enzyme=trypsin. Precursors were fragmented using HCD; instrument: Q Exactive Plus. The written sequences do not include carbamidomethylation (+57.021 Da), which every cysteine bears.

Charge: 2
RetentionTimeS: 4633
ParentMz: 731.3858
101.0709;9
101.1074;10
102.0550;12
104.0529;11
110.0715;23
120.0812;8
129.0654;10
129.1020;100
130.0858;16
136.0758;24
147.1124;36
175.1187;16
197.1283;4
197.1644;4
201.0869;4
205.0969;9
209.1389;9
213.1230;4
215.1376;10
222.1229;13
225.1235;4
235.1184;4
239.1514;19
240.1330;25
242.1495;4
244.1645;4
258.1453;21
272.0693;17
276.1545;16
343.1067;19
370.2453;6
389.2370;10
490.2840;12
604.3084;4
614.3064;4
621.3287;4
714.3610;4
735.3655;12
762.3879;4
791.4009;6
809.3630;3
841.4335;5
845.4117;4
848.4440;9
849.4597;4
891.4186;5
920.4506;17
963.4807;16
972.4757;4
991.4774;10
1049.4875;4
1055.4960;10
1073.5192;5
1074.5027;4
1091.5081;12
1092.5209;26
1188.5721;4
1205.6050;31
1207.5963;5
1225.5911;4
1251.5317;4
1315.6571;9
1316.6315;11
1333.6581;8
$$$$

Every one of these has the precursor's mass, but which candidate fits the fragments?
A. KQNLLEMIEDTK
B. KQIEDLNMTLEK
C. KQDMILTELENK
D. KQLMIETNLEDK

KQIEDLNMTLEK, candidate B. b and y ions matched: 4 for A, 17 for B, 4 for C and 6 for D.

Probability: 0.99
Labelled peaks: 129.1020 -> y1-H2O, 147.1124 -> y1, 1205.6050 -> y10, 1092.5209 -> y9, 240.1330 -> b2-NH3, 258.1453 -> y2-H2O, 239.1514 -> b2-H2O, 276.1545 -> y2, 963.4807 -> y8, 130.0858 -> y1-NH3, 490.2840 -> y4, 735.3655 -> y6, 102.0550 -> immonium E, 104.0529 -> immonium M, 1316.6315 -> y11-NH3, 1055.4960 -> b9-H2O, 101.1074 -> a1, 389.2370 -> y3, 215.1376 -> internal TL, 101.0709 -> immonium Q, 848.4440 -> y7, 1315.6571 -> b11, 1333.6581 -> y11, 370.2453 -> b3, 1073.5192 -> b9, 841.4335 -> b7, 1074.5027 -> y9-H2O, 604.3084 -> y5-NH3, 972.4757 -> b8, 614.3064 -> b5, 197.1283 -> internal TL-H2O, 242.1495 -> internal QI, 621.3287 -> y5, 1188.5721 -> y10-NH3